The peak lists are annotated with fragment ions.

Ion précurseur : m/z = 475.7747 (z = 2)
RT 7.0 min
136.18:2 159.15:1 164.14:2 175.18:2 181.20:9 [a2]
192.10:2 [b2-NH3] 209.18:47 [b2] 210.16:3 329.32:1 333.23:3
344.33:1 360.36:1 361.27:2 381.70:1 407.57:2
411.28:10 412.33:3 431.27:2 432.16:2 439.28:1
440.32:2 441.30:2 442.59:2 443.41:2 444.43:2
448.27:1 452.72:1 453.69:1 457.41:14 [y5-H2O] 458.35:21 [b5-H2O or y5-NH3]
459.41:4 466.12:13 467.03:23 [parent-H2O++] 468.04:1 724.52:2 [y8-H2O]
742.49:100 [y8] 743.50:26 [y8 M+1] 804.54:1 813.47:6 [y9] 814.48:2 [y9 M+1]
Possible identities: {"HAPAVGATVK": "90%"}
Error: +0.3 ppm
Share of listed intensity explained: 78%
Cleavages seen: 2 of 9
Protein: J domain-containing protein (A0A8W8IXA5)
Protein positions: 25-34
Protein's organism: Magallana gigas
Precursor neutral mass: 949.535 Da
Stretches of unproven order: P3-K10

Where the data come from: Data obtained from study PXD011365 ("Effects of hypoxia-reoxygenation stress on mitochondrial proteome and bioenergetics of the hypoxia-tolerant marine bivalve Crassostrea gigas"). Origin (species): Magallana gigas. Sample details: material: gill mitochondria. Protein cleavage by trypsin. Note that fragmentation was by CID. Fragment masses are of low resolution, good to about 0.5 m/z.